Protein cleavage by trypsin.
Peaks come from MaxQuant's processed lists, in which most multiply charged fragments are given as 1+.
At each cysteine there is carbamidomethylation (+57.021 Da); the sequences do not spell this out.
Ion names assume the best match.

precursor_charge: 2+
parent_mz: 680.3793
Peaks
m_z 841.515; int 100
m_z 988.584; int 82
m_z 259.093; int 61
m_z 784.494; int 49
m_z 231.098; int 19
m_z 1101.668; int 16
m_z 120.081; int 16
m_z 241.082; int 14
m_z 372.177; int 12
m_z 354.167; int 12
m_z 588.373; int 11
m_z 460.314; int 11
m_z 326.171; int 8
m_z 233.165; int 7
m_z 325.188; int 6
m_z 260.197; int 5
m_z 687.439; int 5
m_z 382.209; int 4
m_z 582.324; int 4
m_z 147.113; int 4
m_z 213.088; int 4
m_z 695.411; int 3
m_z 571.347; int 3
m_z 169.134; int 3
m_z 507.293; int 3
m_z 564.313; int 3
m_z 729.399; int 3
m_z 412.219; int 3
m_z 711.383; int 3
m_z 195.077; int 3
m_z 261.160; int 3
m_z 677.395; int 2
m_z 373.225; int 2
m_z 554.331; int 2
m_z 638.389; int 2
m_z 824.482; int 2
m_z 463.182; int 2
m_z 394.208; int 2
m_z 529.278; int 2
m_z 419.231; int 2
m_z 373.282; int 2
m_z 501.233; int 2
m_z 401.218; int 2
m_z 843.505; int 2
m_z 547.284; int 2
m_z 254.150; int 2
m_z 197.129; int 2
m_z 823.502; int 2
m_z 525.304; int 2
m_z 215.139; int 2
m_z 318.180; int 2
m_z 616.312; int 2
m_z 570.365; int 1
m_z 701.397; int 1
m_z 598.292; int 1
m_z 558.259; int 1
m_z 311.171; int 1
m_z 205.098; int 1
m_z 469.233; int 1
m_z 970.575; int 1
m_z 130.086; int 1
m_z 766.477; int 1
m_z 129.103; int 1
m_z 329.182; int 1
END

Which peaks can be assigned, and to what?
841.515 [y8], 988.584 [y9], 259.093 [b2], 784.494 [y7], 231.098 [a2], 1101.668 [y10], 120.081 [imm(F)], 241.082 [b2-H2O], 372.177 [b3], 354.167 [b3-H2O], 588.373 [y5], 460.314 [y4], 233.165 [internal IF-CO], 325.188 [internal PVQ], 260.197 [y2], 687.439 [y6], 382.209 [internal GPVQ], 147.113 [y1], 571.347 [y5-NH3], 169.134 [internal PV-CO], 412.219 [internal PVQS], 261.160 [internal IF], 638.389 [internal PVQSIL], 824.482 [y8-NH3], 373.282 [y3], 501.233 [b4-H2O], 401.218 [internal FGPV], 254.150 [internal GPV], 197.129 [internal PV], 823.502 [y8-H2O], 525.304 [internal PVQSI], 318.180 [internal IFG], 570.365 [y5-H2O], 558.259 [b5-H2O], 311.171 [internal QSI-H2O], 205.098 [internal FG], 970.575 [y9-H2O], 130.086 [y1-NH3], 766.477 [y7-H2O], 129.103 [y1-H2O], 329.182 [internal QSI]

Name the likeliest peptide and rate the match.
EEIFGPVQSILK
Reliability: 99%

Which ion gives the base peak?
At m/z 841.515: y8, corresponding to the last 8 residues (GPVQSILK), charge 1+.